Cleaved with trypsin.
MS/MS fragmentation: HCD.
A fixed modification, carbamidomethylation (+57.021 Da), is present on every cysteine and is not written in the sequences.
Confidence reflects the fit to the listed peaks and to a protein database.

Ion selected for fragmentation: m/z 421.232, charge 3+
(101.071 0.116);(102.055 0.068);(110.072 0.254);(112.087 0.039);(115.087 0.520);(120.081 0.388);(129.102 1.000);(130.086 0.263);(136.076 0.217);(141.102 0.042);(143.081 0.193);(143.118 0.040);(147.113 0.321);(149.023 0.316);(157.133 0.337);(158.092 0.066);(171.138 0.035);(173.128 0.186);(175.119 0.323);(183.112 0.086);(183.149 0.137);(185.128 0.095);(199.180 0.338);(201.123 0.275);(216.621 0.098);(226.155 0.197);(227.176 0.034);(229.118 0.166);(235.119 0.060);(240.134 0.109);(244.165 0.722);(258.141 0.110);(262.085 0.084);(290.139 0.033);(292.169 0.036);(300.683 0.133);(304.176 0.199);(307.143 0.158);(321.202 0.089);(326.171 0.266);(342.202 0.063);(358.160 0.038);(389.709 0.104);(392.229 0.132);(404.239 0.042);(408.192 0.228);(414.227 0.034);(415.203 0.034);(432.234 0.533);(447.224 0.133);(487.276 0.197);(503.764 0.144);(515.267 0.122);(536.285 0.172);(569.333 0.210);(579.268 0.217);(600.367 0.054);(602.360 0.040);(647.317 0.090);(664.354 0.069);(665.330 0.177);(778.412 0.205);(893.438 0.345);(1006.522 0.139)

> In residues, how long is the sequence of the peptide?
The peptide is 11 residues long.

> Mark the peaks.
y1-H2O = 129.102, a2 = 115.087, y7 = 893.438, y1 = 147.113, y1-NH3 = 130.086, y3 = 408.192, y6 = 778.412, b2 = 143.081, y5 = 665.330, y4 = 536.285, y2 = 307.143, y8^2 = 503.764, y8 = 1006.522, y7^2 = 447.224, y6^2 = 389.709, y5-H2O = 647.317, imm(E) = 102.055, internal-ILD = 342.202, internal-DLE = 358.160

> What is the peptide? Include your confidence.
AAILDLEKTCK
How sure: confident, 99%

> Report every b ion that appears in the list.
b2.

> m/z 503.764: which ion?
The peak at m/z 503.764 is y8^2: the last 8 residues (LDLEKTCK), charge 2+.